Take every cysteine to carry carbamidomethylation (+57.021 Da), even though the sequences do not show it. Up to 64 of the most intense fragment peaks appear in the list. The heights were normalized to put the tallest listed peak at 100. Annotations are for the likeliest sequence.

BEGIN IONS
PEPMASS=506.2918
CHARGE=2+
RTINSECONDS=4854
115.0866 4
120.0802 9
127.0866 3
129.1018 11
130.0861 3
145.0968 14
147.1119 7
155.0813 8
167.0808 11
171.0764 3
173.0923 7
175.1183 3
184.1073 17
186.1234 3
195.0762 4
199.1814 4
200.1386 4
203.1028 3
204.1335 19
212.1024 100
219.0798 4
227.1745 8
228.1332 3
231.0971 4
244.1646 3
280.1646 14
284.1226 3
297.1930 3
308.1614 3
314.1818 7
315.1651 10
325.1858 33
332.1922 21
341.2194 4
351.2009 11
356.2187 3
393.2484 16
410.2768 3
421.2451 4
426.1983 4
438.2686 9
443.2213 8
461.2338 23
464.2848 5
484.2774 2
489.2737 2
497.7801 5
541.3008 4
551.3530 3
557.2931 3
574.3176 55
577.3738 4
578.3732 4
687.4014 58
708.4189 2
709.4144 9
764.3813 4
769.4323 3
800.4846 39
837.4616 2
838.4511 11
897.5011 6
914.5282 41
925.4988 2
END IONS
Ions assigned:
m/z 147.1119: y1 +K
m/z 204.1335: y2 +G
m/z 332.1922: y3 +Q
m/z 461.2338: y4 +E
m/z 574.3176: y5 +L
m/z 687.4014: y6 +L
m/z 800.4846: y7 +I
m/z 914.5282: y8 +N
m/z 212.1024: b2 +PN
m/z 325.1858: b3 +I
m/z 438.2686: b4 +L
m/z 551.3530: b5 +L
m/z 129.1018: y1-18
m/z 130.0861: y1-17
m/z 186.1234: y2-18
m/z 314.1818: y3-18
m/z 315.1651: y3-17
m/z 443.2213: y4-18
m/z 557.2931: y5-17
m/z 897.5011: y8-17
m/z 195.0762: b2-17
m/z 308.1614: b3-17
m/z 421.2451: b4-17
m/z 184.1073: a2
m/z 297.1930: a3
m/z 410.2768: a4
m/z 497.7801: prec-17^2
m/z 199.1814: internal IL-28
m/z 200.1386: internal NI-28
m/z 227.1745: internal IL
m/z 228.1332: internal NI
m/z 341.2194: internal NIL
m/z 356.2187: internal LLE
m/z 484.2774: internal LLEQ
Best hit: PNILLEQGK, probability 99%
Molecular formula: C45H78N12O14
Error: -6.9 ppm
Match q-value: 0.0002
Peptide ends: one end was not made by the enzyme
Order not shown by the fragments: none

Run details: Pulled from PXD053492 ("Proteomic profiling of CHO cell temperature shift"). This one is from Cricetulus griseus. Sample conditions: strain: CHO-K1 (monoclonal antibody producing); material: cells; medium: SFM-II; treatment: temperature shift to 31 °C. The enzyme used for digestion was trypsin. The mass spectrometer used was Orbitrap Eclipse, with HCD as the fragmentation method.